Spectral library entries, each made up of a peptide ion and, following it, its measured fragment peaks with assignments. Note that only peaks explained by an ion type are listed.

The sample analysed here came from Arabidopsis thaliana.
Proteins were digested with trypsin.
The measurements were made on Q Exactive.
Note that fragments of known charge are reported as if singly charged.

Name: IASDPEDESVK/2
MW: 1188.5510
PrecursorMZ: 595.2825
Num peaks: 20
147.112 2 y1
157.132 16 a2
185.127 18 b2
272.158 2 b3
333.210 3 y3
342.126 3 int. DPE
369.174 3 b4-H2O
387.184 3 b4
444.241 2 y4-H2O
462.251 4 y4
471.168 5 int. PEDE
529.731 2 y10-H2O++
558.199 2 int. PEDES
577.276 6 y5
586.278 1 precursor-H2O++
706.320 2 y6
803.371 100 y7
918.395 9 y8
1005.429 53 y9
1076.465 27 y10
Probability correct: 0.99

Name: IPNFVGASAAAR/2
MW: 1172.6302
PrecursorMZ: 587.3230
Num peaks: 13
120.080 10 F immonium
175.117 17 y1
183.147 5 a2
211.142 9 b2
325.183 7 b3
359.167 25 int. PNF
458.236 7 y5-NH3
475.257 4 y5
603.315 100 y7
702.383 65 y8
849.450 50 y9
963.492 54 y10
1060.545 63 y11
Probability correct: 0.99

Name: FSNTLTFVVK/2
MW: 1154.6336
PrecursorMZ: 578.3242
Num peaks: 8
120.080 55 F immonium
235.107 11 b2
593.361 28 y5
706.446 16 y6
807.490 56 y7
921.537 100 y8
991.545 27 y9-NH3
1008.571 14 y9
Probability correct: 0.99

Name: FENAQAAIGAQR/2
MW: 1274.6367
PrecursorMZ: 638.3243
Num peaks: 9
120.080 17 F immonium
175.117 19 y1
249.121 26 a2
277.115 13 b2
431.232 23 y4
615.353 60 y6
686.390 76 y7
814.447 100 y8
885.476 16 y9
Probability correct: 0.99

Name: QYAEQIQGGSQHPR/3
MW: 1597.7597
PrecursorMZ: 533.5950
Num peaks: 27
136.075 31 Y immonium
173.091 7 int. AE-CO
175.118 29 y1
201.086 16 int. AE
242.148 8 int. QI
258.107 8 int. EQ
264.132 6 a2
272.170 53 y2
329.143 8 int. AEQ
346.138 8 b3-NH3
369.684 8 y7++
409.227 13 y3
424.707 16 y8-H2O++
425.199 32 y8-NH3++
433.713 8 y8++
490.256 4 y9++
492.203 5 b4
545.277 7 y10-H2O++
545.769 9 y10-NH3++
554.281 5 y10++
602.253 34 b5-H2O
654.322 4 y12++
681.337 12 y6
715.333 13 b6-H2O
738.360 100 y7
849.394 8 y8-NH3
866.419 34 y8
Probability correct: 0.99

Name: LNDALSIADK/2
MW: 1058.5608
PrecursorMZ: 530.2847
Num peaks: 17
129.102 19 y1-H2O
147.113 35 y1
211.107 19 b2-NH3
228.134 52 b2
254.149 14 int. ALS-H2O
262.139 13 y2
272.159 17 int. ALS
301.114 14 int. NDA
333.175 18 y3
343.161 12 b3
387.186 19 int. DALS
446.260 13 y4
533.292 69 y5
646.375 97 y6
717.412 36 y7
832.438 100 y8
946.482 86 y9
Probability correct: 0.90